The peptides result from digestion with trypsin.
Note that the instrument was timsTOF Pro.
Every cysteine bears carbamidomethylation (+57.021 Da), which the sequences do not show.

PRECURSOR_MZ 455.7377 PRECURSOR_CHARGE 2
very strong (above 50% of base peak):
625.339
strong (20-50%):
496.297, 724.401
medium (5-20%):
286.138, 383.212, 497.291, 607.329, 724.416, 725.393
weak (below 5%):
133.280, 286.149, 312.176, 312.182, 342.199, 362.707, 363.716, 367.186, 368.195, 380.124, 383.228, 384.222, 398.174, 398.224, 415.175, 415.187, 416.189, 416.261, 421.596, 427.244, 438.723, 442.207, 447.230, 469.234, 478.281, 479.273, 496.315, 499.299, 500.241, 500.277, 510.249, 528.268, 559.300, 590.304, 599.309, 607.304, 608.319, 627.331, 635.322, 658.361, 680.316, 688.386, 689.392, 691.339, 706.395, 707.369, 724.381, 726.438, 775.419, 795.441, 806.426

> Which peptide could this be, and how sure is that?
DAVELAHR (prob. 99%)

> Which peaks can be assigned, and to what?
286.138 b3 | 312.176 y2 | 342.199 internal VEL | 362.707 y6²⁺ | 383.212 y3 | 398.224 y7²⁺ | 415.187 b4 | 447.230 precursor-NH3²⁺ | 479.273 y4-NH3 | 496.297 y4 | 510.249 b5-H2O | 528.268 b5 | 599.309 b6 | 607.329 y5-H2O | 608.319 y5-NH3 | 625.339 y5 | 706.395 y6-H2O | 724.416 y6 | 795.441 y7

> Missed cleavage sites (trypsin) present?
No missed cleavages.

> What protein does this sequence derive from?
Enolase (eno, Q9A7J9), residues 349 to 356.

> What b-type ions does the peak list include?
b3, b4, b5 and b6.

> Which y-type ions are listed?
y2, y3, y4, y5, y6 and y7.